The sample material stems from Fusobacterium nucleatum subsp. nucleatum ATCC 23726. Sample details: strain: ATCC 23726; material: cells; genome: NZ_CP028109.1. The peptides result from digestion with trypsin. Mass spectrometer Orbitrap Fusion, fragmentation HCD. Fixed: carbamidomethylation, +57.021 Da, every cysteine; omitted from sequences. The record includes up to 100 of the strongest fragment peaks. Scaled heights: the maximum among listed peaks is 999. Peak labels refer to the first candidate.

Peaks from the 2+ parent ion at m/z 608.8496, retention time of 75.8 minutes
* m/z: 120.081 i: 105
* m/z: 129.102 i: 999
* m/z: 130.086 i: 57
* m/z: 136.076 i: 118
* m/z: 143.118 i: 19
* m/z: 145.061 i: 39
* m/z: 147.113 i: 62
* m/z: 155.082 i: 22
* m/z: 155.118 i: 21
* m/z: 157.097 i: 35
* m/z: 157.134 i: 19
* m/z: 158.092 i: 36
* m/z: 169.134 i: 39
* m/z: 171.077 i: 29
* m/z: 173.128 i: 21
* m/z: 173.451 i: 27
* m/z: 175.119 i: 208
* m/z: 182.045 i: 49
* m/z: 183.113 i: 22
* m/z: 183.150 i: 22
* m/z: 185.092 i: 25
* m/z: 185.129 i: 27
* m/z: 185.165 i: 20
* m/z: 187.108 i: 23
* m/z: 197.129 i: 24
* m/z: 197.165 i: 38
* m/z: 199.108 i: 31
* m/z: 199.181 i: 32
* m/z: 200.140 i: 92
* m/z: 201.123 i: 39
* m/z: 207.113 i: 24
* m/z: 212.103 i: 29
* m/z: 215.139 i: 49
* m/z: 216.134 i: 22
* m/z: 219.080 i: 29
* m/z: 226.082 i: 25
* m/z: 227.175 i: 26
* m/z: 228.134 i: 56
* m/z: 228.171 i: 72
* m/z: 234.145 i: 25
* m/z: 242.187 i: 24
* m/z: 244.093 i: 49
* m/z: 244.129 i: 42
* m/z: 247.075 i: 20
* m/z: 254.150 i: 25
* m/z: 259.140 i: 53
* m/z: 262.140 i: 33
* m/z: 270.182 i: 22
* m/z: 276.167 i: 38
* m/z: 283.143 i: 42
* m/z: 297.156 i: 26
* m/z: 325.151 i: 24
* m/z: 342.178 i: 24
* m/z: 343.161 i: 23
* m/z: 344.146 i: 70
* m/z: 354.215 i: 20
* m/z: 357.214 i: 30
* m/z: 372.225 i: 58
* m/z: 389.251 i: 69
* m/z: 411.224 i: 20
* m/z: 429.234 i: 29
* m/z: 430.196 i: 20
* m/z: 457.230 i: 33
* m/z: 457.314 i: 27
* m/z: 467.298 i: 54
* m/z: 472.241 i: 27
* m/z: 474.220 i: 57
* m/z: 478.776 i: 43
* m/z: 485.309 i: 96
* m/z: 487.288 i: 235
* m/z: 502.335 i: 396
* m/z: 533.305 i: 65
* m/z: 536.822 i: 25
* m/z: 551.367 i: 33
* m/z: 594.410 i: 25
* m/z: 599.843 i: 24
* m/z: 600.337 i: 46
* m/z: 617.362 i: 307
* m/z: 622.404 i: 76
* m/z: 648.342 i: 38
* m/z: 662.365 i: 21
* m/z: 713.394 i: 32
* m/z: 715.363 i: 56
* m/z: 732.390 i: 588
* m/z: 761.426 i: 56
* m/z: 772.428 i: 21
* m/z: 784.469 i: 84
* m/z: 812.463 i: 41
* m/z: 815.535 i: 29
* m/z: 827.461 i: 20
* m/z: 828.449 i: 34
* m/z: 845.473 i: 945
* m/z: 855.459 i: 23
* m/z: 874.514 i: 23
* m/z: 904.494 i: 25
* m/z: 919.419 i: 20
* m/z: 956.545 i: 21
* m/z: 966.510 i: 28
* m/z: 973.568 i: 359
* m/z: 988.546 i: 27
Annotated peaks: 129.102 [int(GV-CO)] | 145.061 [b_2] | 157.097 [int(GV)] | 158.092 [y_1-NH3] | 175.119 [y_1] | 197.129 [int(LT-H2O)] | 199.181 [int(IL-CO)] | 215.139 [int(LT)] | 216.134 [a_3] | 227.175 [int(IL)] | 228.171 [int(VK)] | 242.187 [int(KL)] | 244.129 [b_3] | 259.140 [y_2-NH3] | 276.167 [y_2] | 344.146 [int(LDD)] | 354.215 [b_4-H2O] | 357.214 [int(KLD)] | 372.225 [b_4] | 389.251 [y_3] | 457.230 [int(LDDI)] | 457.314 [a_5] | 467.298 [b_5-H2O] | 472.241 [int(KLDD)] | 478.776 [y_8-NH3++] | 485.309 [b_5] | 487.288 [y_8++] | 502.335 [y_4] | 536.822 [y_9++] | 599.843 [precursor-H2O++] | 600.337 [b_6] | 617.362 [y_5] | 715.363 [b_7] | 732.390 [y_6] | 827.461 [y_7-H2O] | 828.449 [b_8] | 845.473 [y_7] | 956.545 [y_8-NH3] | 973.568 [y_8]
Possible identities:
1. SGVKLDDILTR, 99%
Modifications: none
Elemental formula: C52H93N15O18
Precursor mass error: +1.9 ppm
Share of listed intensity explained: 71%
Bond coverage: 9 of 10
From protein: DAK2 domain fusion protein YloV (degV, D5REZ9)
Stretches of unproven order: S1-G2